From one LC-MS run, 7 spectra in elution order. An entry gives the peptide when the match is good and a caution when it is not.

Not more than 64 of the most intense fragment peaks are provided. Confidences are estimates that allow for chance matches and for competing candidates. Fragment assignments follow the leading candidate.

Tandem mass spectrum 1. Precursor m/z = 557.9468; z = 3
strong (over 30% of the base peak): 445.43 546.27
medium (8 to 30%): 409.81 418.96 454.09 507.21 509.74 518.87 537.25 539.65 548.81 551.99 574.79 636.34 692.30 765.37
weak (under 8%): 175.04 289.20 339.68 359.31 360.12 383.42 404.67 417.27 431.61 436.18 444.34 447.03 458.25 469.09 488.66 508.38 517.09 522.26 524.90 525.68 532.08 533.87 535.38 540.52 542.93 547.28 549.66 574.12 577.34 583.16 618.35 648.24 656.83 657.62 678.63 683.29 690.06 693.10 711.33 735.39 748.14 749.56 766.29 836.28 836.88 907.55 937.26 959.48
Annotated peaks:
175.04: y1
289.20: y2
360.12: y3
507.21: y4
636.34: y5
765.37: y6
577.34: b3
735.39: b5
907.55: b7
454.09: b7^2
518.87: b8^2
656.83: b10^2
692.30: b11^2
618.35: y5-18
445.43: b7-18^2
509.74: b8-18^2
409.81: b6-18^2 or y7-18^2
418.96: y7^2 or b6^2
551.99: p-18^3
766.29: y6 isotope
Proposed peptide: (tmtpro)-GSQTGTAEEFANR
Certainty: 99%
Precursor error: +0.1 ppm

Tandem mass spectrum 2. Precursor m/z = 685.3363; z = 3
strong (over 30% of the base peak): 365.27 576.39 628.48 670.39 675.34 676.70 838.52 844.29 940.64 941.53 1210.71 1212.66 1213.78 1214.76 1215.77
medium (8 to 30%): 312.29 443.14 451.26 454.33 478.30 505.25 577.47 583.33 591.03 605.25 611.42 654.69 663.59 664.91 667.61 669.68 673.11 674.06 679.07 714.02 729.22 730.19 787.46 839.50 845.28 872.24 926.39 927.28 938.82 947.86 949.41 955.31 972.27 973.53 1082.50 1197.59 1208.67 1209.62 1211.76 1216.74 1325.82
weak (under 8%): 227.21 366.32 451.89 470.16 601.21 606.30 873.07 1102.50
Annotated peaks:
312.29: y2
443.14: y3
628.48: y5
729.22: y6
365.27: y6^2
844.29: y7
972.27: y8
505.25: b2
576.39: b3
675.34: b4
838.52: b5
1082.50: b7
1210.71: b8
1325.82: b9
663.59: b9^2
714.02: b10^2
872.24: b13^2
940.64: b14^2
577.47: b3 isotope
730.19: y6 isotope
839.50: b5 isotope
845.28: y7 isotope
1211.76: b8 isotope
Proposed peptide: (tmtpro)-TVAVYS(fo)EQDTGQMHR
Certainty: 90%
Precursor error: +0.5 ppm

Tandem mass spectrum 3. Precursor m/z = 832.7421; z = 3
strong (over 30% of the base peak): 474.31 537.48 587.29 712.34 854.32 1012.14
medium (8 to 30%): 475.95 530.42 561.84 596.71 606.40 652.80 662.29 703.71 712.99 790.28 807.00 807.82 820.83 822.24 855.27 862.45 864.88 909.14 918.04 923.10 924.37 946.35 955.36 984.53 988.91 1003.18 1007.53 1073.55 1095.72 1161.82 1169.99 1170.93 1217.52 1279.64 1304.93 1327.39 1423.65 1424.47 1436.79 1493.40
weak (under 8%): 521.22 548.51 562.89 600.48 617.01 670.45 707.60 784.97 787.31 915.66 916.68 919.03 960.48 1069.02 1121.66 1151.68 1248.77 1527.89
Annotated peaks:
474.31: y4
662.29: y6
790.28: y7
960.48: y9
1073.55: y10
537.48: y10^2
1217.52: y12
652.80: y13^2
822.24: y17^2
955.36: y20^2
530.42: b3
587.29: b4
1121.66: b10
1279.64: b12
1423.65: b14
712.34: b14^2
918.04: b18^2
1012.14: b20^2
1161.82: b23^2
600.48: y12-18^2
909.14: b18-18^2
1003.18: b20-18^2
854.32: b17^2 or b7
1424.47: b14 isotope
Proposed peptide: (tmtpro)-GPAGPP(ox)GPP(ox)GASGSP(ox)GLQGMP(ox)GER
Certainty: 35%

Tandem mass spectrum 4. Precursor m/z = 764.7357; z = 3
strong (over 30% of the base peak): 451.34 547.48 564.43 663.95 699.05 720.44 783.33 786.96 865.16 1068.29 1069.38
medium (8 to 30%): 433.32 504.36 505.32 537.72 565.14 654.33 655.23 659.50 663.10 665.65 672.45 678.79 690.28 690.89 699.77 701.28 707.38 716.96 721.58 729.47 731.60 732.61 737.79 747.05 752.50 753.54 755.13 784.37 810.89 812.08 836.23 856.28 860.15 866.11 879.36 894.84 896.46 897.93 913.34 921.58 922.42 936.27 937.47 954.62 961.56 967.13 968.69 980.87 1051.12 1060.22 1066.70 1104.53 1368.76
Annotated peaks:
451.34: y1
564.43: y2
720.44: y4
699.05: y10^2
433.32: b1
504.36: b2
655.23: b3
783.33: b4
896.46: b5
1104.53: b7
678.79: b9^2
729.47: b10^2
786.96: b11^2
865.16: b13^2
921.58: b14^2 or y14-18^2
505.32: b2 isotope
721.58: y4 isotope
784.37: b4 isotope
Proposed peptide: (tmtpro)-QAC(triox)QLAHDHTDGVIK(tmtpro)
Certainty: 90%
Precursor error: +1.2 ppm

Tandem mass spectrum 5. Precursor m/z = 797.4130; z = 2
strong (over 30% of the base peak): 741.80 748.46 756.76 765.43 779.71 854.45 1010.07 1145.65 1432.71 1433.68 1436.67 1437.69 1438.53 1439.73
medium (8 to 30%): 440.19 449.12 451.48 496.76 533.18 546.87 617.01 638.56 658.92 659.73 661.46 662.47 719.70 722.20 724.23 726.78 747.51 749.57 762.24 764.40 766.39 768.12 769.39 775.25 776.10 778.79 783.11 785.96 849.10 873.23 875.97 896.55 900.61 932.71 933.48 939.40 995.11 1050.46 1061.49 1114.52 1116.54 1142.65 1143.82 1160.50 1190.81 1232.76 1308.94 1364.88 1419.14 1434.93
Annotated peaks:
533.18: y4
1145.65: y9
1232.76: y10
617.01: y10^2
449.12: b2
932.71: b6
1061.49: b7
1190.81: b8
Proposed peptide: (tmtpro)-GSPLSWEETQR
Certainty: 45%

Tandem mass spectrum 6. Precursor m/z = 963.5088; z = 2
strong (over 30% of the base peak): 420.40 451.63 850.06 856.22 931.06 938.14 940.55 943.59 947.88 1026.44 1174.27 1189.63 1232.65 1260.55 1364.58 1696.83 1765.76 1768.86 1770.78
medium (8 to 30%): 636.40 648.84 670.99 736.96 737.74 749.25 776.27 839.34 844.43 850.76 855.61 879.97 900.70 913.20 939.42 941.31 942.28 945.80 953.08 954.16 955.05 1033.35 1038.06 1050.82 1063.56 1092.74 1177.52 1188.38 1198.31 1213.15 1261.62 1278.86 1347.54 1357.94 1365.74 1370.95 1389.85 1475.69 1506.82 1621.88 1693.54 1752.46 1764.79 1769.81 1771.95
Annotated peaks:
451.63: y1
900.70: y5
1063.56: y6
1177.52: y7
1278.86: y8
1506.82: y10
420.40: b1
749.25: b4
1026.44: b6
1189.63: b7
1260.55: b8
1347.54: b9
1475.69: b10
1261.62: b8 isotope
Proposed peptide: (tmtpro)-DIS(fo)TNYYASQK(tmtpro)
Certainty: 75%

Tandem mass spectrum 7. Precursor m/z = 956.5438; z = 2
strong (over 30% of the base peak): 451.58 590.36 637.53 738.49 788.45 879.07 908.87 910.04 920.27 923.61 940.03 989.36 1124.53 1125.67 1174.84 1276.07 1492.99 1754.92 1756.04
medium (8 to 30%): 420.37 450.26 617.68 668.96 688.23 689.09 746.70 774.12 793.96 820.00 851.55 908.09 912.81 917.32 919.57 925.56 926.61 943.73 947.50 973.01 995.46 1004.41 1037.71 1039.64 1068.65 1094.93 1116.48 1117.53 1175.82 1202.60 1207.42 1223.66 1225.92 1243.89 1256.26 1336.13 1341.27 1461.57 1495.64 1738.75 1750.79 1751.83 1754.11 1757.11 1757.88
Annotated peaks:
451.58: y1
637.53: y2
738.49: y3
923.61: y5
1037.71: y6
1124.53: y7
1223.66: y8
1492.99: y11
420.37: b1
590.36: b3
788.45: b5
1174.84: b9
947.50: p-18^2
1175.82: b9 isotope
Proposed peptide: (tmtpro)-N(deam)GLVVSNGQTWK(tmtpro)
Certainty: 99%
Precursor error: +1.0 ppm

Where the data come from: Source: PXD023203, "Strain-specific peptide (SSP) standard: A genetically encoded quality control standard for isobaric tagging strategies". The sample was sourced from Mus musculus. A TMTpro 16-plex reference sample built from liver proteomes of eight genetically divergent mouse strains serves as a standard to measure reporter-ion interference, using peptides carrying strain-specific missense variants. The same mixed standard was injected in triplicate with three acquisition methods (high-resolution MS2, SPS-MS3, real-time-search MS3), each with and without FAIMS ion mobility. The sample: material: liver; mixed channels: liver from 8 mouse strains (129S1/SvImJ, A/J, C57BL/6J, CAST/EiJ, NOD/ShiLtJ, NZO/HlLtJ, PWK/PhJ, WSB/EiJ). The digest was prepared with trypsin. Run on Orbitrap Eclipse, fragmented with CID. Expect fragment mass errors of up to 0.5 m/z.